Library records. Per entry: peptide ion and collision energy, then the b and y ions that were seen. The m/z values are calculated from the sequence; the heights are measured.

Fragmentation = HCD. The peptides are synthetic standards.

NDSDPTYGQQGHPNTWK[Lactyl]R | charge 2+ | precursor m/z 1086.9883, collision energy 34
175.119,20 (y1) | 230.077,13 (b2) | 375.235,9 (y2) | 432.136,11 (b4) | 561.314,5 (y3) |
662.362,6 (y4) | 772.374,10 (y12²⁺) | 776.405,5 (y5) | 793.300,5 (b7) | 871.424,46 (y14²⁺) |
873.458,100 (y6) | 972.453,8 (y16²⁺) | 1010.517,13 (y7) | 1067.538,32 (y8) | 1195.597,18 (y9) |
1300.519,8 (b12) | 1323.655,7 (y10) | 1380.677,26 (y11) | 1543.740,11 (y12) | 1644.788,7 (y13) |
1741.840,10 (y14)

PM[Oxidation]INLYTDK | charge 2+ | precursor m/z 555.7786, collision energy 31
147.113,64 (y1) | 245.095,100 (b2) | 262.140,42 (y2) | 320.171,5 (y5²⁺) | 363.187,46 (y3) |
377.193,8 (y6²⁺) | 472.222,13 (b4) | 526.251,29 (y4) | 585.307,10 (b5) | 639.335,13 (y5) |
748.370,7 (b6) | 753.378,22 (y6) | 849.417,1 (b7) | 866.462,19 (y7) | 1013.497,5 (y8)

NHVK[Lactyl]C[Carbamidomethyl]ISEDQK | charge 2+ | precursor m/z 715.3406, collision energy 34
147.113,21 (y1) | 252.109,100 (b2) | 275.171,22 (y2) | 351.178,43 (b3) | 390.198,16 (y3) |
519.241,7 (y4) | 551.294,22 (b4) | 589.790,3 (y9²⁺) | 606.273,20 (y5) | 719.357,7 (y6) |
1079.504,2 (y8)

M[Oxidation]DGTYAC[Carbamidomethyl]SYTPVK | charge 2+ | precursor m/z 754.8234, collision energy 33
147.113,40 (y1) | 246.181,14 (y2) | 263.070,50 (b2) | 320.091,15 (b3) | 343.234,100 (y3) |
421.139,14 (b4) | 444.282,36 (y4) | 607.345,7 (y5) | 694.377,22 (y6) | 1246.577,17 (y11)

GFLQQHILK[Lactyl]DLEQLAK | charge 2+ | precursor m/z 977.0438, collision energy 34
147.113,58 (y1) | 205.097,42 (b2) | 218.150,66 (y2) | 318.181,29 (b3) | 331.234,31 (y3) |
446.240,15 (b4) | 459.293,36 (y4) | 569.324,8 (b9²⁺) | 588.335,25 (y5) | 626.838,60 (b10²⁺) |
690.398,17 (y11²⁺) | 701.419,37 (y6) | 711.357,57 (b6) | 747.901,10 (b12²⁺) | 816.446,29 (y7) |
824.441,69 (b7) | 937.525,51 (b8) | 1016.562,46 (y8) | 1129.646,100 (y9) | 1137.641,33 (b9) |
1242.730,49 (y10) | 1252.668,58 (b10) | 1365.753,26 (b11) | 1379.789,58 (y11) | 1494.795,42 (b12) |
1507.848,12 (y12) | 1622.854,27 (b13)